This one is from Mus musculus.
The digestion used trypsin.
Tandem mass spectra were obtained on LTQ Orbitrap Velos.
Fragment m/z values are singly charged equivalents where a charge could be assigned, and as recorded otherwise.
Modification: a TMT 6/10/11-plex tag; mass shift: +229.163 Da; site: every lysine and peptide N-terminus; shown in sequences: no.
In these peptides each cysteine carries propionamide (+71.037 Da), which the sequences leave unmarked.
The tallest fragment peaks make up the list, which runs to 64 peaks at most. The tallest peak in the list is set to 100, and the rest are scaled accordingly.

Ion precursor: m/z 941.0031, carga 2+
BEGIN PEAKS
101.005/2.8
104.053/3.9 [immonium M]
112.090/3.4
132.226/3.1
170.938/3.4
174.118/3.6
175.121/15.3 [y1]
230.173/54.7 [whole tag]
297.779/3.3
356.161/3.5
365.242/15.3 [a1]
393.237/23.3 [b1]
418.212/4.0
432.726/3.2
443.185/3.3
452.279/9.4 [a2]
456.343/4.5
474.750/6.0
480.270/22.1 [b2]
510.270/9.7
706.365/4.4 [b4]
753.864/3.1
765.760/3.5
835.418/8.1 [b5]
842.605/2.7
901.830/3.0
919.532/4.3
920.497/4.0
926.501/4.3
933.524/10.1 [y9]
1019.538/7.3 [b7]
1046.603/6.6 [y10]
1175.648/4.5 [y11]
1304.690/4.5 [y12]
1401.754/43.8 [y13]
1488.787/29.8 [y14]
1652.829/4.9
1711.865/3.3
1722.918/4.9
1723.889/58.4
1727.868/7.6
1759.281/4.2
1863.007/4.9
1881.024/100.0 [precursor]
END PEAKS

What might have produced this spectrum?
YSPEEIAMATVTALR
Certainty: 99%